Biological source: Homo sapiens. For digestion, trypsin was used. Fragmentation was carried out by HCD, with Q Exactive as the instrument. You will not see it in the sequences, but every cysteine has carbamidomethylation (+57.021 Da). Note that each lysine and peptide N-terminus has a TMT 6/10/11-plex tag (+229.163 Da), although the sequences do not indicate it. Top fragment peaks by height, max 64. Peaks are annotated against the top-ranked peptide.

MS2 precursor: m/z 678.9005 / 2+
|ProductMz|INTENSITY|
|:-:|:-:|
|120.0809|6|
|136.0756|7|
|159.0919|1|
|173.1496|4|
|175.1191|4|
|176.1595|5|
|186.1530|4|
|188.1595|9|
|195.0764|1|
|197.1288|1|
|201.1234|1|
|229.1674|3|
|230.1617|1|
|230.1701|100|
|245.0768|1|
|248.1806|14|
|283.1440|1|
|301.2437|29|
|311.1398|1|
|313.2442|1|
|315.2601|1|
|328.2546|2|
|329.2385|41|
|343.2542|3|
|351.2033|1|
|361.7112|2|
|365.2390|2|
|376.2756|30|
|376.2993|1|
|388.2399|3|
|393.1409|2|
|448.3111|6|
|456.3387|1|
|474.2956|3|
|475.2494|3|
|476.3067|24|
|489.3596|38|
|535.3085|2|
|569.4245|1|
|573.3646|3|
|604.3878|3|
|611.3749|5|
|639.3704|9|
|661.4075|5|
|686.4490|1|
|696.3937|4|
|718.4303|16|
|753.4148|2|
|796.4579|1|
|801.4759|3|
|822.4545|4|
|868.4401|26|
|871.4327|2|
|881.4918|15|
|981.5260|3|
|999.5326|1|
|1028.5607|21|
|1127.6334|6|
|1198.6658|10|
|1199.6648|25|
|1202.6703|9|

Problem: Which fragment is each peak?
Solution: immonium F 120.0809, immonium Y 136.0756, whole tag 230.1701, int FY-CO 283.1440, a1 301.2437, int FY 311.1398, b1 329.2385, y5-NH3(2+) 351.2033, y1 376.2756, int YGGD 393.1409, a2 448.3111, b2 476.3067, y2 489.3596, y3 604.3878, a3 611.3749, b3 639.3704, y4 661.4075, b4 696.3937, y5 718.4303, b5 753.4148, b6 868.4401, y6 881.4918, b7 981.5260, y7 1028.5607

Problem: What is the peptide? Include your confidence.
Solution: VFYGGDLK
Match probability: 99%

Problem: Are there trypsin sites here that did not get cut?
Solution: None were missed.

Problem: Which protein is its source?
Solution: Matrix-remodeling-associated protein 5 (MXRA5, Q9NR99), residues 2255 to 2262.

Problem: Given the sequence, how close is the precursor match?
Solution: We calculate m/z 678.9000, so the error is +0.7 ppm.